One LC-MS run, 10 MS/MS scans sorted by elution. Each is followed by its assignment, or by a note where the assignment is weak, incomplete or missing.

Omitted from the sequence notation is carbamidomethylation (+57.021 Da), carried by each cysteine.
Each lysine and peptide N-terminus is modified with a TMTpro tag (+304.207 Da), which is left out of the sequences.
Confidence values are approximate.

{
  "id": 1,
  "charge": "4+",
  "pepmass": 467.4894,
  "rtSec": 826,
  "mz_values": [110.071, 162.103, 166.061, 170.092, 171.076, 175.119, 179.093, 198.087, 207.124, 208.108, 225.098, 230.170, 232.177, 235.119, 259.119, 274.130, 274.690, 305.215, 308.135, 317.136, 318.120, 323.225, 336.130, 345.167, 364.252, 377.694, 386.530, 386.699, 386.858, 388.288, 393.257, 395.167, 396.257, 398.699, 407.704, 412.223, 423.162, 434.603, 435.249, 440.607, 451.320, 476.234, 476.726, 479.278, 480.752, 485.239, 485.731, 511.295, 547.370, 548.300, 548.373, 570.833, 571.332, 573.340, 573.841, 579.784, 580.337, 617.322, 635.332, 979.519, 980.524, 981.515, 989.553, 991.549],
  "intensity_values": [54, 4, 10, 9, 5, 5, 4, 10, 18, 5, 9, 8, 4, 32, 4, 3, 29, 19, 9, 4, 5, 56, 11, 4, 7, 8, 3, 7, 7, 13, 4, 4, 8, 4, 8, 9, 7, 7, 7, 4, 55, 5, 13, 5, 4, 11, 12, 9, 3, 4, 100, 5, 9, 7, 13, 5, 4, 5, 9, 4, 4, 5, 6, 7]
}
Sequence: QSHSSSS(+79.97)PHPK - 35%; or QS(+79.97)HSSSSPHPK - 10%; or QSHS(+79.97)SSSPHPK - 5%; or something else - 50%
Annotated peaks, assuming the first: 110.071 (imm H), 274.690 (y2 2+), 305.215 (intact tag), 407.704 (b5-NH3 2+), 451.320 (y1), 548.373 (y2)

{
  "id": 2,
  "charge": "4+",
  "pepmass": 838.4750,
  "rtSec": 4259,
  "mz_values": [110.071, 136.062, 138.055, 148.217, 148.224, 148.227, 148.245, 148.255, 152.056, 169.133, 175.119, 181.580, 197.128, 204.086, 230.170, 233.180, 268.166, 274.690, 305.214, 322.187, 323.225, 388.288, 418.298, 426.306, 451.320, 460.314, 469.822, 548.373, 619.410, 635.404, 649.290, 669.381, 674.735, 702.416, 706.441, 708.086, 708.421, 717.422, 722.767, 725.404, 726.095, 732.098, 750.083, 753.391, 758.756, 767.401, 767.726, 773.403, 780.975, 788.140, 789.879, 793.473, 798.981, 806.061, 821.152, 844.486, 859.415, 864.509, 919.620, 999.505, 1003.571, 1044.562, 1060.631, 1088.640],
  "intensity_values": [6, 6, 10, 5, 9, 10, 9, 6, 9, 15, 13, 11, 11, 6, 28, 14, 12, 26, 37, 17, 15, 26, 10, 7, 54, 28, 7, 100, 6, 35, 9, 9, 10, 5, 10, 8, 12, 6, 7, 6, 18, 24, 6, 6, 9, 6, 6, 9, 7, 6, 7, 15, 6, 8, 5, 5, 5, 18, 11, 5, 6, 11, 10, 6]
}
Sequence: LKS(+79.97)PSQKQDGGTAPVASASPK - 90%
Residues whose order the peaks leave open: K2-A13, P14-V15
Annotated peaks: 268.166 (internal APV), 274.690 (y2 2+), 305.214 (intact tag), 418.298 (b1), 451.320 (y1), 460.314 (b3-H3PO4 2+), 548.373 (y2), 635.404 (y3), 706.441 (y4), 793.473 (y5), 864.509 (y6), 919.620 (b3-H3PO4), 1060.631 (y8)

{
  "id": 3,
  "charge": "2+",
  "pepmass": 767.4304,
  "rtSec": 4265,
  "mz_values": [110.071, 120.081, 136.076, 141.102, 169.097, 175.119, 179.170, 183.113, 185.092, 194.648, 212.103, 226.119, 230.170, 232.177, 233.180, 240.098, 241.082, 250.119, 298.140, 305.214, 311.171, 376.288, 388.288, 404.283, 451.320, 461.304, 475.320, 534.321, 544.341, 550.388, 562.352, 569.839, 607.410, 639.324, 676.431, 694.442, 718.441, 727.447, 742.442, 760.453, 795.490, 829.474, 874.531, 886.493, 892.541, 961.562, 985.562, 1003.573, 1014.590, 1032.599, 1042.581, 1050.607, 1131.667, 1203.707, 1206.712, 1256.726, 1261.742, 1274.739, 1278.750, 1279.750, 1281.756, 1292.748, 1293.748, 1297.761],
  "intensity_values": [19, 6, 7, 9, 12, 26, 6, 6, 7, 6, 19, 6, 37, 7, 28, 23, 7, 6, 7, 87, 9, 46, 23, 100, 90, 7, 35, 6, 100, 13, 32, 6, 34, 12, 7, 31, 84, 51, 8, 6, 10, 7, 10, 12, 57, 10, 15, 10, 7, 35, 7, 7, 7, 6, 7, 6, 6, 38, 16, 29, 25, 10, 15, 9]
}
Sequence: VAS(+79.97)PTSGVK - 98%
Residues whose order the peaks leave open: none
Annotated peaks: 305.214 (intact tag), 376.288 (a1), 404.283 (b1), 451.320 (y1), 475.320 (b2), 544.341 (b3-H3PO4), 550.388 (y2), 607.410 (y3), 676.431 (y4-H2O), 694.442 (y4), 718.441 (prec-H3PO4 2+), 742.442 (b5-H3PO4), 795.490 (y5), 829.474 (b6-H3PO4), 874.531 (y6-H2O), 886.493 (b7-H3PO4), 892.541 (y6), 961.562 (y7-H3PO4), 985.562 (b8-H3PO4), 1032.599 (y8-H3PO4)

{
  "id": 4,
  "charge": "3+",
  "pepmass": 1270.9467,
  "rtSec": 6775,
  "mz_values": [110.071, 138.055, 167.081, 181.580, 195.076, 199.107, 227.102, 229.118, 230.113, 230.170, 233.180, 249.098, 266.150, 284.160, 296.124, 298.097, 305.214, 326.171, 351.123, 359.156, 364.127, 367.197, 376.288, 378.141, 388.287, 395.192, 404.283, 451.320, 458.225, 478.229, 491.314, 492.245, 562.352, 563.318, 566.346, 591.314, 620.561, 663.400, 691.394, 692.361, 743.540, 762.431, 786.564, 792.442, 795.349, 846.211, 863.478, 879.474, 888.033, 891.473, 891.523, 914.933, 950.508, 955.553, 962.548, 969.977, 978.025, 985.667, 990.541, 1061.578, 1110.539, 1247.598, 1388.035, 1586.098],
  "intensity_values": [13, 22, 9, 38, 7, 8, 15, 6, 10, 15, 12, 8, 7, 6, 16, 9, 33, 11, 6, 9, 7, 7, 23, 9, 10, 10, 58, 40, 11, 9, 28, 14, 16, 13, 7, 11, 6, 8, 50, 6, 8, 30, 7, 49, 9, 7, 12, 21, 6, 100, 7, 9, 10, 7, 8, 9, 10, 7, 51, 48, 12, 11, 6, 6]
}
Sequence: VSAEAEVAPVS(+79.97)PEVTQEVVEEHCASPEDK - 85%; or VSAEAEVAPVSPEVT(+79.97)QEVVEEHCASPEDK - 10%
Residues whose order the peaks leave open: P9-E21, P26-E27
Annotated peaks, assuming the first: 110.071 (imm H), 199.107 (internal PE-CO), 227.102 (internal PE), 229.118 (internal EV), 230.113 (internal TQ), 298.097 (internal HC), 305.214 (intact tag), 326.171 (internal PEV), 359.156 (internal TQE), 364.127 (internal PVS(+79.97)), 376.288 (a1), 404.283 (b1), 451.320 (y1), 458.225 (internal EVTQ), 491.314 (b2), 562.352 (b3), 566.346 (y2), 663.400 (a4), 691.394 (b4), 762.431 (b5), 792.442 (y4), 863.478 (a6), 879.474 (y5), 891.473 (b6), 950.508 (y6), 962.548 (a7), 990.541 (b7), 1061.578 (b8), 1110.539 (y7), 1247.598 (y8)

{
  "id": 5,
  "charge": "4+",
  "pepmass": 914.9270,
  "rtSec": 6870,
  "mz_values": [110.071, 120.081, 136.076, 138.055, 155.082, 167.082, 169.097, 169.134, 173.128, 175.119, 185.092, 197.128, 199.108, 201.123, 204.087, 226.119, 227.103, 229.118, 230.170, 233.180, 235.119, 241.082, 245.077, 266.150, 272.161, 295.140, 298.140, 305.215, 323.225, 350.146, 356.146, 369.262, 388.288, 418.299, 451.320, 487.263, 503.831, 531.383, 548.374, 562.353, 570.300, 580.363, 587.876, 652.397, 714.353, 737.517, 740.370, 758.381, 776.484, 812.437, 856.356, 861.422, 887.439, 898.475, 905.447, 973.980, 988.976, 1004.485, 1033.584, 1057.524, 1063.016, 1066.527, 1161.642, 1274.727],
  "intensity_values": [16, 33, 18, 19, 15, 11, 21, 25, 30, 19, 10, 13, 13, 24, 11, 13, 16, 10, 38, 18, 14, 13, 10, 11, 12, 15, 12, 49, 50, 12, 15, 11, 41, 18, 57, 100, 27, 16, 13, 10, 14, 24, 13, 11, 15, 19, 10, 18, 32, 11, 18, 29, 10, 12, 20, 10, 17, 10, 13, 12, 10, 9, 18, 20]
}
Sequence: TVAISDAAQLPHDYCTT(+79.97)PGGTLFSTT(+79.97)PGGTR - 50%; or TVAISDAAQLPHDYCTTPGGT(+79.97)LFSTT(+79.97)PGGTR - 20%; or TVAISDAAQLPHDYCT(+79.97)TPGGTLFSTT(+79.97)PGGTR - 10%; or something else - 20%
Annotated peaks, assuming the first: 110.071 (imm H), 120.081 (imm F), 136.076 (imm Y), 175.119 (y1), 272.161 (internal AIS), 305.215 (intact tag), 350.146 (internal PHD), 487.263 (y5), 548.374 (a3), 570.300 (y6-H3PO4), 758.381 (y8-H3PO4), 776.484 (b5), 812.437 (b13 2+), 856.356 (y8), 905.447 (y9-H3PO4), 973.980 (b15 2+), 1033.584 (b8), 1161.642 (b9), 1274.727 (b10)

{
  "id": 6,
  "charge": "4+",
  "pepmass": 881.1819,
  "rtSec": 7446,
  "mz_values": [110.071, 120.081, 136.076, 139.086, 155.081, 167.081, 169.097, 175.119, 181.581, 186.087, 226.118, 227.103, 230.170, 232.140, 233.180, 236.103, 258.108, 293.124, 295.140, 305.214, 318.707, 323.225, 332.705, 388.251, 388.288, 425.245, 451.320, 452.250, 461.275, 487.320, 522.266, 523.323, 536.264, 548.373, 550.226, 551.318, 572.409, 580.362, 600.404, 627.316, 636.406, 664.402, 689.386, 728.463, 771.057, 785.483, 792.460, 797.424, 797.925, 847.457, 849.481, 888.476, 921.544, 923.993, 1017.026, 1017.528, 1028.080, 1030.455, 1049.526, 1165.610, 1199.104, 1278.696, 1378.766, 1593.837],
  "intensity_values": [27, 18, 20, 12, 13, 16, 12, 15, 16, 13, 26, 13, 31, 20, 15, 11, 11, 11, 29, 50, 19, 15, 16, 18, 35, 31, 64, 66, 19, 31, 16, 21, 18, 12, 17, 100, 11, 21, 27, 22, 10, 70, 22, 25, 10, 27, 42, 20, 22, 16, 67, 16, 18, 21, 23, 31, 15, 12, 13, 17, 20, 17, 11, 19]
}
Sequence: M(+15.99)VIQGPSS(+79.97)PQGEAM(+15.99)VTDVLEDQKEGR - 75%; or M(+15.99)VIQGPS(+79.97)SPQGEAM(+15.99)VTDVLEDQKEGR - 15%
Annotated peaks, assuming the first: 175.119 (y1), 232.140 (y2), 258.108 (internal GEA), 305.214 (intact tag), 452.250 (b1), 461.275 (y5 2+), 487.320 (b2-CH4SO), 523.323 (a2), 551.318 (b2), 600.404 (b3-CH4SO), 636.406 (a3), 664.402 (b3), 689.386 (y9 2+), 728.463 (b4-CH4SO), 785.483 (b5-CH4SO), 792.460 (b4), 797.424 (y11 2+), 797.925 (y11 2+ 13C), 849.481 (b5), 921.544 (y5), 1165.610 (y7), 1278.696 (y8), 1593.837 (y11)

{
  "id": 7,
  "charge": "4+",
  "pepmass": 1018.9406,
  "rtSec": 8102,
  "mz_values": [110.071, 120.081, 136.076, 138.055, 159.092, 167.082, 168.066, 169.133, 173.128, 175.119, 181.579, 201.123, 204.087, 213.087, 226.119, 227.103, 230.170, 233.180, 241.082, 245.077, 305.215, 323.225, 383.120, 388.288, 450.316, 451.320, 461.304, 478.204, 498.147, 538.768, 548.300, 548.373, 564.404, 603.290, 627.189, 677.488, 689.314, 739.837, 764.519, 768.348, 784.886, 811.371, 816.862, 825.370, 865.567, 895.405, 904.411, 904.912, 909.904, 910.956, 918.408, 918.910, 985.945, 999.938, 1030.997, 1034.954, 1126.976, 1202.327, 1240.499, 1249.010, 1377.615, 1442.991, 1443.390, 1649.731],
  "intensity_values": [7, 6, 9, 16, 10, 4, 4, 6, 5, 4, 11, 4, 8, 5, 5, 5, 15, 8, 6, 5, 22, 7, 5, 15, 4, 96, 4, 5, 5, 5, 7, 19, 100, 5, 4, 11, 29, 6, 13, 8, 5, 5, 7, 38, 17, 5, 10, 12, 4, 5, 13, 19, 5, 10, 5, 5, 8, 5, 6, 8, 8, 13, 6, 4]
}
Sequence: QDRENEEGDTGNWYSSDEDEGGS(+79.97)S(+79.97)VTSILK - 20%; or QDRENEEGDTGNWYSS(+79.97)DEDEGGSS(+79.97)VTSILK - 15%; or QDRENEEGDTGNWYSS(+79.97)DEDEGGS(+79.97)SVTSILK - 15%; or QDRENEEGDTGNWYS(+79.97)S(+79.97)DEDEGGSSVTSILK - 15%; or something else - 35%
Annotated peaks, assuming the first: 136.076 (imm Y), 159.092 (imm W), 173.128 (internal VT-CO), 201.123 (internal VT), 245.077 (internal DE), 305.215 (intact tag), 451.320 (y1), 538.768 (b6 2+), 548.300 (b2), 564.404 (y2), 603.290 (b7 2+), 677.488 (y3), 689.314 (b9 2+), 739.837 (b10 2+), 764.519 (y4), 768.348 (b11 2+), 816.862 (b12-NH3 2+), 825.370 (b12 2+), 865.567 (y5), 909.904 (b13-NH3 2+), 918.408 (b13 2+), 918.910 (b13 2+ 13C), 999.938 (b14 2+), 1377.615 (b9), 1649.731 (b12)

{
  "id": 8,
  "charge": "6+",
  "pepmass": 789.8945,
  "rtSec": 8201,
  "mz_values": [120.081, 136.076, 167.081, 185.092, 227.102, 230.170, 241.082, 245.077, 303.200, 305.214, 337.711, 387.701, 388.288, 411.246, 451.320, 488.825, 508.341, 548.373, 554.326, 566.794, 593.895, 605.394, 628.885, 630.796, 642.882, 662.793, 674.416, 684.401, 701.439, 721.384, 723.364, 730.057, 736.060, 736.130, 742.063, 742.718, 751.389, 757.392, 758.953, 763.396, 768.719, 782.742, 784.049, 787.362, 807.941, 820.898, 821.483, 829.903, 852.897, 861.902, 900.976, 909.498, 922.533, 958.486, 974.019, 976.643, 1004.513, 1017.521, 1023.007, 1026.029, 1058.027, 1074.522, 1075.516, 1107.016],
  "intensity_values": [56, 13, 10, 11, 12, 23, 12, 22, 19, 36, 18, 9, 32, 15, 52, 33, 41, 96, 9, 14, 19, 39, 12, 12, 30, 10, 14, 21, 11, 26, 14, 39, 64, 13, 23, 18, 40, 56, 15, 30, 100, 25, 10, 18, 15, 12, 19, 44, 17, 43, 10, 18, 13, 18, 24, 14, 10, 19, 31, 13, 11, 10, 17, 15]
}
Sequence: VKAS(+79.97)PITNDGEDEFVPSDGLDKDEYTFS(+79.97)PGK - 90%
Residues whose order the peaks leave open: V1-I6, T7-D9, G10-E11, F14-S28
Annotated peaks: 120.081 (imm F), 136.076 (imm Y), 303.200 (y3 2+), 305.214 (intact tag), 337.711 (y4-H3PO4 2+), 411.246 (y5-H3PO4 2+), 451.320 (y1), 488.825 (b4-H3PO4 2+), 508.341 (y2), 593.895 (b6-H3PO4 2+), 605.394 (y3), 642.882 (b6 2+), 674.416 (y4-H3PO4), 684.401 (b7-H2O 2+), 701.439 (b8-H3PO4 2+), 758.953 (b9-H3PO4 2+), 807.941 (b9 2+), 821.483 (y5-H3PO4), 900.976 (b11 2+), 909.498 (b12-H3PO4 2+), 922.533 (y6-H3PO4), 958.486 (b12 2+), 974.019 (b13-H3PO4 2+), 976.643 (b4-H3PO4), 1023.007 (b13 2+)

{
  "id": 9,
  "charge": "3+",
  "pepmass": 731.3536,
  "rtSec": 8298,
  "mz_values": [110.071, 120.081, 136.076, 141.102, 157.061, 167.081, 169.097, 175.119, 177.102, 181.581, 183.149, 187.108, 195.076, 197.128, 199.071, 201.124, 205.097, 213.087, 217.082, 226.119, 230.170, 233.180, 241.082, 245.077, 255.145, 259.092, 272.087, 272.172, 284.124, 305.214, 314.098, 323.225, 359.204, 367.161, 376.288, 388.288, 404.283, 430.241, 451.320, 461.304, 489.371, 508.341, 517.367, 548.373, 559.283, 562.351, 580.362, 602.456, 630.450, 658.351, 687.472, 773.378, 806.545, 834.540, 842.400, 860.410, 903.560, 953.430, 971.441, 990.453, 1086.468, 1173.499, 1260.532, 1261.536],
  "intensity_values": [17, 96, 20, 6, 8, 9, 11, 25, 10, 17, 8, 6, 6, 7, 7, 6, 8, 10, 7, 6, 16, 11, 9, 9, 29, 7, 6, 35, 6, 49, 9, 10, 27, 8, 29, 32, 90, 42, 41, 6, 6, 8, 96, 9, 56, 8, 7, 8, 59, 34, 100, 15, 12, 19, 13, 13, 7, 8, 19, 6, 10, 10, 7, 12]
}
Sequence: VLLGFSSDES(+79.97)DVEASPR - 50%; or VLLGFSS(+79.97)DESDVEASPR - 25%; or VLLGFS(+79.97)SDESDVEASPR - 20%
Annotated peaks, assuming the first: 120.081 (imm F), 175.119 (y1), 177.102 (internal GF-CO), 205.097 (internal GF), 217.082 (internal DE-CO), 245.077 (internal DE), 255.145 (y2-NH3), 272.172 (y2), 305.214 (intact tag), 359.204 (y3), 376.288 (a1), 404.283 (b1), 430.241 (y4), 489.371 (a2), 517.367 (b2), 559.283 (y5), 602.456 (a3), 630.450 (b3), 658.351 (y6), 687.472 (b4), 773.378 (y7), 806.545 (a5), 834.540 (b5), 842.400 (y8-H3PO4), 903.560 (b6-H2O), 971.441 (y9-H3PO4), 1086.468 (y10-H3PO4), 1173.499 (y11-H3PO4), 1260.532 (y12-H3PO4)

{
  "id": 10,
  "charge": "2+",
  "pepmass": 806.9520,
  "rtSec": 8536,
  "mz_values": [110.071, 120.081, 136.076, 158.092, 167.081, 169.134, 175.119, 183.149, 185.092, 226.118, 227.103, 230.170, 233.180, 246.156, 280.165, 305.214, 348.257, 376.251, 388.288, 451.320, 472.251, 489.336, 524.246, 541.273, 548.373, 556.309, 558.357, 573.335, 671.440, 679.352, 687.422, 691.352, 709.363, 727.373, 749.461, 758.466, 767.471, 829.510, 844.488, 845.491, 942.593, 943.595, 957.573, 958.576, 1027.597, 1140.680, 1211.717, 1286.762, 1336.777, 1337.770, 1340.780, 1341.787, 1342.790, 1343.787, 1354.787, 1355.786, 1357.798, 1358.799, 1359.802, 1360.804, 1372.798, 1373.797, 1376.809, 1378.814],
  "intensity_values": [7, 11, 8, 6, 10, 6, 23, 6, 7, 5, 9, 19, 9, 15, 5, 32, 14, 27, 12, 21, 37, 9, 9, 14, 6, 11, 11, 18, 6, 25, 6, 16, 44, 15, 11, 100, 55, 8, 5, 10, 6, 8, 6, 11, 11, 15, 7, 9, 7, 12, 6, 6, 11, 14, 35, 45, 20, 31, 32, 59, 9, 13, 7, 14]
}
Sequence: ALS(+79.97)LGTIPSLTR - 90%
Residues whose order the peaks leave open: G5-I7, P8-T11
Annotated peaks: 158.092 (y1-NH3), 175.119 (y1), 305.214 (intact tag), 348.257 (a1), 376.251 (b1), 489.336 (b2), 556.309 (y5-NH3), 558.357 (b3-H3PO4), 573.335 (y5), 671.440 (b4-H3PO4), 829.510 (b6-H3PO4), 844.488 (y8), 942.593 (b7-H3PO4), 957.573 (y9)

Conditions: Species: Homo sapiens. Enzymatic digestion was performed using trypsin. The measurements used Orbitrap Fusion Lumos as the mass spectrometer and HCD for fragmentation.